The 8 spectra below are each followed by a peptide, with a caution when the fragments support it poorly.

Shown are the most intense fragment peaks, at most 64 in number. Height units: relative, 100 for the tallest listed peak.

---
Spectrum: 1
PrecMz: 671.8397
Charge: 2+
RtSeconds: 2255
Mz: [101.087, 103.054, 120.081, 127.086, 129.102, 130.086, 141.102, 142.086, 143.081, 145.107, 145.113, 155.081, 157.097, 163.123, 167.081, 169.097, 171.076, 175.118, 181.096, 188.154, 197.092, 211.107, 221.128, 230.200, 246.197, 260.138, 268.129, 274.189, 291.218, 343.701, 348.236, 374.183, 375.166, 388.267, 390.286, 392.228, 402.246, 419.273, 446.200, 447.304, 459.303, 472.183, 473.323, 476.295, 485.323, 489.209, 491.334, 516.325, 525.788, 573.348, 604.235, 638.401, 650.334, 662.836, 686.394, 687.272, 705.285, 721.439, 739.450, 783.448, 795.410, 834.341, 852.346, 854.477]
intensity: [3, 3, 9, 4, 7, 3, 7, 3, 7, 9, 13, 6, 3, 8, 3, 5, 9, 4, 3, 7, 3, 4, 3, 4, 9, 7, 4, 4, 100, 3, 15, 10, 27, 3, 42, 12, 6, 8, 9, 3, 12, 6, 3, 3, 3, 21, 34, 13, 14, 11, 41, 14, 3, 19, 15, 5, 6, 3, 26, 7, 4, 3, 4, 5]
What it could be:
1) [iTRAQ4plex]-N[Deamidated]DNDTFTVK[iTRAQ4plex]: confident, 98%
Fragment ions:
291.218 → y1
390.286 → y2
491.334 → y3
638.401 → y4
739.450 → y5
854.477 → y6
260.138 → b1
375.166 → b2
489.209 → b3
604.235 → b4
705.285 → b5
852.346 → b6
274.189 → y1-NH3
473.323 → y3-H2O
721.439 → y5-H2O
472.183 → b3-NH3
687.272 → b5-H2O
834.341 → b6-H2O
662.836 → prec-H2O^2+
120.081 → imm F

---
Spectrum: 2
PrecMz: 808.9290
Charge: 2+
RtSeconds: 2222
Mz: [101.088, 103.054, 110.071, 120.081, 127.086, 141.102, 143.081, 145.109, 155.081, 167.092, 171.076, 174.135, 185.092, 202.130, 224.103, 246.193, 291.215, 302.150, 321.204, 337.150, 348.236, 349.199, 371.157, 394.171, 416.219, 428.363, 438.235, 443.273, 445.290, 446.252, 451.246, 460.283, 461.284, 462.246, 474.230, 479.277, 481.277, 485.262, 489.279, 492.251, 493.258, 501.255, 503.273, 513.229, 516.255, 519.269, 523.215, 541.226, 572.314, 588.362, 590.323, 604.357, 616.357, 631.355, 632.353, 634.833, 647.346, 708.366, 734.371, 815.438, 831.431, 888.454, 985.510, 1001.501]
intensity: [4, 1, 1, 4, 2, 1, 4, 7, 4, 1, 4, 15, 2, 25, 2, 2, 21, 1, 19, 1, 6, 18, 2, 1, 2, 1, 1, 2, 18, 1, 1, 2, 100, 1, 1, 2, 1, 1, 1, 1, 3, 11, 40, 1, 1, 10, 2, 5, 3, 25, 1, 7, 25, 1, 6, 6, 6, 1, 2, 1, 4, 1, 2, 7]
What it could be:
1) [iTRAQ4plex]-GFPGLP[Oxidation]GPSGEP[Oxidation]GK[iTRAQ4plex]: likely, 75%
Fragment ions:
291.215 → y1
348.236 → y2
461.284 → y3
590.323 → y4
647.346 → y5
831.431 → y7
416.219 → y7^2+
888.454 → y8
1001.501 → y9
501.255 → y9^2+
634.833 → y12^2+
708.366 → y13^2+
202.130 → b1
349.199 → b2
446.252 → b3
503.273 → b4
616.357 → b5
443.273 → y3-H2O
572.314 → y4-H2O
492.251 → y9-H2O^2+
485.262 → b4-H2O
174.135 → a1
321.204 → a2
588.362 → a5
127.086 → int. PG-CO
143.081 → int. P[Oxidation]G-CO
155.081 → int. PG
171.076 → int. P[Oxidation]G
185.092 → int. PS
302.150 → int. FPG
371.157 → int. PSGE
438.235 → int. PGLP[Oxidation]G
541.226 → int. P[Oxidation]GPSGE
120.081 → imm F
145.109 → cleaved tag

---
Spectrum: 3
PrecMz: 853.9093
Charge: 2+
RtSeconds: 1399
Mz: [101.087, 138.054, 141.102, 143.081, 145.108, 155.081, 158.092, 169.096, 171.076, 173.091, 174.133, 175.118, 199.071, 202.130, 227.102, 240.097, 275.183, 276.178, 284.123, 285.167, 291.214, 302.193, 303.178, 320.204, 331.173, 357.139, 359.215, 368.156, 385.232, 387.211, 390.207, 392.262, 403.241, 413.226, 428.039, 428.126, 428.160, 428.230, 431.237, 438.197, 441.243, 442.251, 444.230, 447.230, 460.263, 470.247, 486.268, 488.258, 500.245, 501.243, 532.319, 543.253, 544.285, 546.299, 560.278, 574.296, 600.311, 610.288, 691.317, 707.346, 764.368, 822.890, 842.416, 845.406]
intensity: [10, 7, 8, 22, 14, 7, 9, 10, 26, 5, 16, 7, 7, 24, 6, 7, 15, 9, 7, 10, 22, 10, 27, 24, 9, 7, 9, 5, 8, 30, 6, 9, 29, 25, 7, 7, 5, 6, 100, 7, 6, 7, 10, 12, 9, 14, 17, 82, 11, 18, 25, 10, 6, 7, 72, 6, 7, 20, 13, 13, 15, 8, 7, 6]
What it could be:
1) [iTRAQ4plex]-GTQGP[Oxidation]P[Oxidation]GATGFP[Oxidation]GSAGR: likely, 70%
Fragment ions:
175.118 → y1
390.207 → y4
447.230 → y5
560.278 → y6
707.346 → y7
764.368 → y8
610.288 → y13^2+
202.130 → b1
303.178 → b2
431.237 → b3
488.258 → b4
842.416 → b8
158.092 → y1-NH3
543.253 → y6-NH3
285.167 → b2-H2O
413.226 → b3-H2O
470.247 → b4-H2O
174.133 → a1
275.183 → a2
403.241 → a3
460.263 → a4
845.406 → prec-NH3^2+
143.081 → int. GP[Oxidation]-CO
155.081 → int. AT-H2O
171.076 → int. GP[Oxidation]
173.091 → int. AT
227.102 → int. P[Oxidation]P[Oxidation]
284.123 → int. GP[Oxidation]P[Oxidation]
145.108 → cleaved tag

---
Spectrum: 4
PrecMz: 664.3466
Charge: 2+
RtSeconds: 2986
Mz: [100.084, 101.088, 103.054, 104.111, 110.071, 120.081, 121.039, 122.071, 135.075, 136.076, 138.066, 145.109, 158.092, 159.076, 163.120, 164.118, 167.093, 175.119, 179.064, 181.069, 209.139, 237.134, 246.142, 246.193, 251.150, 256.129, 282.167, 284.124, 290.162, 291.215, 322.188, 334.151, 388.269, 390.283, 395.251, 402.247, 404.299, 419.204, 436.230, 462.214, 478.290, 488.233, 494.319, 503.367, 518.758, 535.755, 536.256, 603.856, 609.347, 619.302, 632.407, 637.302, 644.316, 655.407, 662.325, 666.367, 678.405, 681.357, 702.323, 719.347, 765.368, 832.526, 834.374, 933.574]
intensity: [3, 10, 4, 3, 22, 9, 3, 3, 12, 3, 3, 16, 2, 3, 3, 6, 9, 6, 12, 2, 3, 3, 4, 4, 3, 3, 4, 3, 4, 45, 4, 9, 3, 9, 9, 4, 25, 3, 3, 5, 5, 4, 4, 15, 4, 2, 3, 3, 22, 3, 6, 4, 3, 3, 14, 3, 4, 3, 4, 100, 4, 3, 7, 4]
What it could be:
1) [iTRAQ4plex]-LHVDPE[Carbamidomethyl]NFR: likely, 75%
Fragment ions:
175.119 → y1
322.188 → y2
436.230 → y3
719.347 → y5
834.374 → y6
535.755 → y8^2+
395.251 → b2
494.319 → b3
609.347 → b4
158.092 → y1-NH3
419.204 → y3-NH3
702.323 → y5-NH3
110.071 → imm H
120.081 → imm F
145.109 → cleaved tag
536.256 → y8^2+ iso1

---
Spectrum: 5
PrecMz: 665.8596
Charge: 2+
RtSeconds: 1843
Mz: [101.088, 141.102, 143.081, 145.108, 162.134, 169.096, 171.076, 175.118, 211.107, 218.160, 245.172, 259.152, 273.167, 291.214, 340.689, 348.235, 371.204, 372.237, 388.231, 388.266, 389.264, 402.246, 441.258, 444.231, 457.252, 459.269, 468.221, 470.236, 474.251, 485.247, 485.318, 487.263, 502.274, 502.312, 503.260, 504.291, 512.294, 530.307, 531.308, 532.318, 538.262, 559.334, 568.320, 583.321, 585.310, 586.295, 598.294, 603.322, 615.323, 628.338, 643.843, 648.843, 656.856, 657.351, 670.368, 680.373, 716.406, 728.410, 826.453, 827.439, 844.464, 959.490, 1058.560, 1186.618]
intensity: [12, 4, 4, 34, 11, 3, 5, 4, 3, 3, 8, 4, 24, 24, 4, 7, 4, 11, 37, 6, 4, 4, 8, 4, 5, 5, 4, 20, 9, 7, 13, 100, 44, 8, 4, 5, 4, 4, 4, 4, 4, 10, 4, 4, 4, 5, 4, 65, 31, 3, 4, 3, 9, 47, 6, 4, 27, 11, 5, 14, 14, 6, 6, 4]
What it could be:
1) [iTRAQ4plex]-QVDQLTND[Dehydrated]K[iTRAQ4plex]: probable, 90%
Fragment ions:
291.214 → y1
388.231 → y2
502.274 → y3
603.322 → y4
716.406 → y5
844.464 → y6
959.490 → y7
1058.560 → y8
273.167 → b1
372.237 → b2
487.263 → b3
615.323 → b4
728.410 → b5
371.204 → y2-NH3
485.247 → y3-NH3
585.310 → y4-H2O
586.295 → y4-NH3
826.453 → y6-H2O
827.439 → y6-NH3
470.236 → b3-NH3
598.294 → b4-NH3
245.172 → a1
459.269 → a3
656.856 → prec-H2O^2+
657.351 → prec-NH3^2+
145.108 → cleaved tag

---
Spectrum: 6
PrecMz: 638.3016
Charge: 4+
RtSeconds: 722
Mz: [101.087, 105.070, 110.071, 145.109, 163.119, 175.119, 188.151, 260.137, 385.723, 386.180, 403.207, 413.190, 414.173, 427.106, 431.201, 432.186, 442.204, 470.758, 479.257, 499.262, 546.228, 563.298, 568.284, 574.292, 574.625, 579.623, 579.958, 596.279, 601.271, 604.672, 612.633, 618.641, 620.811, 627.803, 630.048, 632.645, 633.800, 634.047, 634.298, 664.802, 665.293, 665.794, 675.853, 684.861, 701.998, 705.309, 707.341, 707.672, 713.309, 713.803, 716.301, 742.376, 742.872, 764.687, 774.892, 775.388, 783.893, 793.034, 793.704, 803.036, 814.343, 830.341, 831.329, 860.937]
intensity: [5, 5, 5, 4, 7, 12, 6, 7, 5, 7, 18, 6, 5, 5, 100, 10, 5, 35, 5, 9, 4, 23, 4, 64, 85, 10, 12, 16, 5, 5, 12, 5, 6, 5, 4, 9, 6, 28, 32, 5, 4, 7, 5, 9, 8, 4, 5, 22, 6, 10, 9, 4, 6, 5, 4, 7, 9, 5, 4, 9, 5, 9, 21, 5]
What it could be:
1) [iTRAQ4plex]-DGNP[Oxidation]GNDGPP[Oxidation]GRDGQP[Oxidation]GHK[iTRAQ4plex]GER: likely, 70%
Fragment ions:
175.119 → y1
385.723 → y5^2+
470.758 → y7^2+
563.298 → y9^2+
620.811 → y10^2+
783.893 → y13^2+
860.937 → y15^2+
574.292 → y15^3+
612.633 → y16^3+
707.341 → y19^3+
260.137 → b1
431.201 → b3
601.271 → b5
830.341 → b7
713.309 → b13^2+
774.892 → y13-H2O^2+
775.388 → y13-NH3^2+
413.190 → b3-H2O
414.173 → b3-NH3
403.207 → a3
633.800 → prec-H2O^4+
634.047 → prec-NH3^4+
386.180 → int. GRDG
442.204 → int. P[Oxidation]GRD
596.279 → int. PP[Oxidation]GRDG
110.071 → imm H
145.109 → cleaved tag
574.625 → y15^3+ iso1
634.298 → prec-NH3^4+ iso1

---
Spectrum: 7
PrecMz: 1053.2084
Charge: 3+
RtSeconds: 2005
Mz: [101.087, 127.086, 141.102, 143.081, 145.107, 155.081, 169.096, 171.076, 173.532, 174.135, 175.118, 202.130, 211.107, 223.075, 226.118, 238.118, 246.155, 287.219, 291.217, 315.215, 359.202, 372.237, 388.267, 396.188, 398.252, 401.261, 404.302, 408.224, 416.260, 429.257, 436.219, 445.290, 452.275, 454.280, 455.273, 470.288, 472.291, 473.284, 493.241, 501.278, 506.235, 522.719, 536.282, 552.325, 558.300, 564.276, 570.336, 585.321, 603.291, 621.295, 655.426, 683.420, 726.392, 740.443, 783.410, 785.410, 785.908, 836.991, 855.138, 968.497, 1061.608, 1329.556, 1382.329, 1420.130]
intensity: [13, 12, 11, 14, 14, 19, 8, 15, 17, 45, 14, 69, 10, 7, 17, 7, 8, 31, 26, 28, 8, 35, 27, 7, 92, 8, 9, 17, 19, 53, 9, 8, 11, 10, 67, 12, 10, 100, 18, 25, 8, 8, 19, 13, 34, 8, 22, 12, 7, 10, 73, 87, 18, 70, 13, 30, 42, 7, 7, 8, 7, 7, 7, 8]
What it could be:
1) [iTRAQ4plex]-GLTGPIGPP[Oxidation]GPAGAP[Oxidation]GDK[iTRAQ4plex]GESGPSGPAGPTGAR: unlikely, 30%
Fragment ions:
175.118 → y1
246.155 → y2
501.278 → y5
558.300 → y6
726.392 → y8
783.410 → y9
785.410 → y16^2+
202.130 → b1
315.215 → b2
416.260 → b3
473.284 → b4
570.336 → b5
683.420 → b6
740.443 → b7
398.252 → b3-H2O
455.273 → b4-H2O
552.325 → b5-H2O
174.135 → a1
287.219 → a2
388.267 → a3
445.290 → a4
655.426 → a6
127.086 → int. GP-CO
141.102 → int. PA-CO
143.081 → int. P[Oxidation]G-CO
155.081 → int. GP
169.096 → int. PA
171.076 → int. P[Oxidation]G
211.107 → int. PP[Oxidation]
226.118 → int. GPA
396.188 → int. P[Oxidation]GPAG
436.219 → int. PP[Oxidation]GPA
493.241 → int. PP[Oxidation]GPAG
785.908 → y16^2+ iso1

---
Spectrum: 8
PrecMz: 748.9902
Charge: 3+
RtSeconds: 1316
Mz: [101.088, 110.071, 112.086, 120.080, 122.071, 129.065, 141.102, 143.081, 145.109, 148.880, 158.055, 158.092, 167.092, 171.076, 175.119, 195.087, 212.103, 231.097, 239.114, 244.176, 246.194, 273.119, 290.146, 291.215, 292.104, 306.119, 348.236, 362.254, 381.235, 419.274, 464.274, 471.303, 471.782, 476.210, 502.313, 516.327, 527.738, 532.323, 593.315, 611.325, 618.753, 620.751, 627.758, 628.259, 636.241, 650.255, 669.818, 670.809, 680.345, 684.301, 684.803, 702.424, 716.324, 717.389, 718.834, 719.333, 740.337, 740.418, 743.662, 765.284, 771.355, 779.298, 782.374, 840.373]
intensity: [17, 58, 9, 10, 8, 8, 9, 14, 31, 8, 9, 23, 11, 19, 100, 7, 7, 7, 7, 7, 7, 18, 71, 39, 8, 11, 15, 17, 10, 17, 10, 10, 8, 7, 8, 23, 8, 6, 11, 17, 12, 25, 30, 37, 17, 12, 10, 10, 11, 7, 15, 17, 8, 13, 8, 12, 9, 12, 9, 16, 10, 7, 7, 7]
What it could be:
1) [iTRAQ4plex]-VHTEC[Carbamidomethyl]C[Propionamide]HGDLLEC[Carbamidomethyl]ADDR: likely, 70%
Fragment ions:
175.119 → y1
290.146 → y2
476.210 → y4
636.241 → y5
765.284 → y6
244.176 → b1
381.235 → b2
611.325 → b4
771.355 → b5
627.758 → b9^2+
684.301 → b10^2+
158.092 → y1-NH3
273.119 → y2-NH3
464.274 → b3-H2O
593.315 → b4-H2O
618.753 → b9-H2O^2+
167.092 → int. HG-CO
195.087 → int. HG
231.097 → int. TE
239.114 → int. HT
110.071 → imm H
112.086 → imm R-NH3
145.109 → cleaved tag
628.259 → b9^2+ iso1

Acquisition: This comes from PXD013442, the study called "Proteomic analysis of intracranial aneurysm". The specimen is from Homo sapiens. Recorded for this sample: material: brain vessel tissue; groups in itraq mix: control and three intracranial aneurysm subgroups (pooled). Digestion of the proteins employed trypsin. Instrument used: LTQ Orbitrap. Fragmentation used: HCD.